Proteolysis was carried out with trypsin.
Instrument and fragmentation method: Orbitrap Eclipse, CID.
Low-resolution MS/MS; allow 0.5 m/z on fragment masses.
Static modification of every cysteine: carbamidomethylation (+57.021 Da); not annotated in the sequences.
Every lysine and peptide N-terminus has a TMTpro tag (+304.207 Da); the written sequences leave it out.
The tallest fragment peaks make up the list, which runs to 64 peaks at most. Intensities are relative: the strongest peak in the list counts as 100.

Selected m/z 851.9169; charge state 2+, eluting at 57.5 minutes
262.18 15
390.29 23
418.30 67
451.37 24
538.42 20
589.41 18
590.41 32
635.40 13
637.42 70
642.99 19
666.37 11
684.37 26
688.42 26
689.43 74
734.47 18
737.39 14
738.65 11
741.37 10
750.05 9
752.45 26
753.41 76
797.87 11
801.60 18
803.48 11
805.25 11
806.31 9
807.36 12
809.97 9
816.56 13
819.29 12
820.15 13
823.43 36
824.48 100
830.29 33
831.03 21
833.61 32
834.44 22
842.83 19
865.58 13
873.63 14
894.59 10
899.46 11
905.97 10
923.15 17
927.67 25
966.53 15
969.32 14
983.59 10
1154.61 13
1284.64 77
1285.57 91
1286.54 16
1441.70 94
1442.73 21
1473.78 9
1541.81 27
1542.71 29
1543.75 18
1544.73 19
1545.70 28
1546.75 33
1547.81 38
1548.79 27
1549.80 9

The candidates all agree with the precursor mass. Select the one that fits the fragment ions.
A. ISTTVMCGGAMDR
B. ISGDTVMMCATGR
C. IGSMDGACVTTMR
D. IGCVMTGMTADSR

D fits best. Count of matched b and y ions: 5 for A, 3 for B, 4 for C and 12 for D.

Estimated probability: 99%
Fragment ions: y2 = 262.18 | y7 = 737.39 | y9 = 969.32 | y12 = 1285.57 | b1 = 418.30 | b3 = 635.40 | b4 = 734.47 | b5 = 865.58 | b6 = 966.53 | b8 = 1154.61 | b11 = 1441.70 | a1 = 390.29 | parent-H2O++ = 842.83 | y12 13C = 1286.54 | b11 13C = 1442.73